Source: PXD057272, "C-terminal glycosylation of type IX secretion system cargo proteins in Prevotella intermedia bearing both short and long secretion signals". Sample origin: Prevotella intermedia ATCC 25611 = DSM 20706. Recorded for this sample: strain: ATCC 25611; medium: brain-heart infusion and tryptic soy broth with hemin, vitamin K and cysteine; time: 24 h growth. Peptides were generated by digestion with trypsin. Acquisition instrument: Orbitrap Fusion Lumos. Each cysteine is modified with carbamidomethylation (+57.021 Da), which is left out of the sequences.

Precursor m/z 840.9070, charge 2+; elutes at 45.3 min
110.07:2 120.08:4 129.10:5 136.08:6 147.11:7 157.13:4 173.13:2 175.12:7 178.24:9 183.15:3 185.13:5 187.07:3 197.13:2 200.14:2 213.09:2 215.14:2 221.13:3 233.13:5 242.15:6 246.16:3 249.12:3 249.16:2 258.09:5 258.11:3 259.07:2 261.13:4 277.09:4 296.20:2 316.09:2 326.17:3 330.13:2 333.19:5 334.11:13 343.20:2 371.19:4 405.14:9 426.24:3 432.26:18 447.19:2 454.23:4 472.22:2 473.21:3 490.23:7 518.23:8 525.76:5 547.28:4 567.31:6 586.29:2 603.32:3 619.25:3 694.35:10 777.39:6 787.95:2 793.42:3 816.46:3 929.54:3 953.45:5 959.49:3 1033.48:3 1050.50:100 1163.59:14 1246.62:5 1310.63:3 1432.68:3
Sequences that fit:
  IAGEM[Oxidation]LPCVFDVSAR, probability 99%
Modifications: oxidation on M5; Elemental formula: C72H117N19O23S2; Error: -1.0 ppm; Bond coverage: 13 of 14; Measured neutral mass: 1679.799 Da; Order not fixed by the main ion series: I1-A2
Ion assignments:
110.07 2 unknown
120.08 4 immonium F
129.10 5 unknown
136.08 6 unknown
147.11 7 unknown
157.13 4 a2+
173.13 2 unknown
175.12 7 y1+
178.24 9 unknown
183.15 3 unknown
185.13 5 b2+
187.07 3 int(GE)
197.13 2 unknown
200.14 2 unknown
213.09 2 unknown
215.14 2 unknown
221.13 3 unknown
233.13 5 int(M[Oxidation]L-CO)
242.15 6 b3+
246.16 3 y2+
249.12 3 unknown
249.16 2 unknown
258.09 5 int(PC)
258.11 3 int(AGE)
259.07 2 int(EM[Oxidation]-H2O)
261.13 4 int(M[Oxidation]L)
277.09 4 int(EM[Oxidation])
296.20 2 unknown
316.09 2 int(GEM[Oxidation]-H2O)
326.17 3 unknown
330.13 2 unknown
333.19 5 y3+
334.11 13 int(GEM[Oxidation])
343.20 2 a4+
371.19 4 b4+
405.14 9 int(AGEM[Oxidation])
426.24 3 unknown
432.26 18 y4+
447.19 2 int(GEM[Oxidation]L)
454.23 4 b5-CH4SO+
472.22 2 unknown
473.21 3 unknown
490.23 7 a5+
518.23 8 b5+
525.76 5 y9++
547.28 4 y5+
567.31 6 b6-CH4SO+
586.29 2 unknown
603.32 3 unknown
619.25 3 int(PCVFD)
694.35 10 y6+
777.39 6 unknown
787.95 2 unknown
793.42 3 y7+
816.46 3 unknown
929.54 3 unknown
953.45 5 y8+
959.49 3 unknown
1033.48 3 y9-NH3+
1050.50 100 y9+
1163.59 14 y10+
1246.62 5 y11-CH4SO+
1310.63 3 y11+
1432.68 3 y13-CH4SO+